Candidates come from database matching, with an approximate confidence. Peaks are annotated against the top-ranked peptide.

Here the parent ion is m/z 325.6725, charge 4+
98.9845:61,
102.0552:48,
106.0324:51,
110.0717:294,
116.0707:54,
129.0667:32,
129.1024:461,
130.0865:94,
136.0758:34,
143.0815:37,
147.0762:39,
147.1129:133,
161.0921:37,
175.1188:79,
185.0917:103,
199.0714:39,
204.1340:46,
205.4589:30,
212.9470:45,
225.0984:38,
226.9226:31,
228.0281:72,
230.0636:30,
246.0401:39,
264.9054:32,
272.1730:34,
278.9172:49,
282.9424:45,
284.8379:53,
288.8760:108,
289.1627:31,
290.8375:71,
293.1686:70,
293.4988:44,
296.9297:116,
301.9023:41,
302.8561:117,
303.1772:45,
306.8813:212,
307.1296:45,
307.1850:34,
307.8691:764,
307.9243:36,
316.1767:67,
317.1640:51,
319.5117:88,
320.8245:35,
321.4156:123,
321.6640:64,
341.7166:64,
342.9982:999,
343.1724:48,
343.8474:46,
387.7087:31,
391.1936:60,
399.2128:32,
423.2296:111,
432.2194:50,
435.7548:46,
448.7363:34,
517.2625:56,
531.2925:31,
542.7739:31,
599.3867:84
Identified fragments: [(147.11, "y1+"), (204.13, "y2+"), (517.26, "y5+"), (448.74, "y8++"), (542.77, "y10++"), (391.19, "y11+++"), (129.10, "y1-H2O+"), (130.09, "y1-NH3+"), (143.08, "b3-H2O++"), (432.22, "b8-NH3++"), (321.42, "p-NH3++++"), (102.06, "immonium E"), (110.07, "immonium H"), (321.66, "p-NH3++++ isotope")]
Best hit: KSSTHNKPSEGK
Reliability: 0.99
Mods: none | Elemental formula: C53H90N18O20 | Theoretical neutral mass: 1298.6579 Da | Explained intensity: 25% | Cleavages seen: 6 of 11 | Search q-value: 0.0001 | Source protein: SPATS2-like protein (SPATS2L, Q9NUQ6) | Protein's organism: Homo sapiens | Stretches of unproven order: S3-T4, H5-K7, P8-E10

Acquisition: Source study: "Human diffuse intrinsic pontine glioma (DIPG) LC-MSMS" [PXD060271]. Sample species: Homo sapiens. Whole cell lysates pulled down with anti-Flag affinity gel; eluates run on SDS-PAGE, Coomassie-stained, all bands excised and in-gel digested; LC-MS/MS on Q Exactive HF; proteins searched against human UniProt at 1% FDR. Recorded for this sample: material: cells; extract: anti-Flag immunoprecipitation. Peptides were produced with trypsin as the protease. Peptides were fragmented with HCD and the spectra were recorded on Q Exactive HF.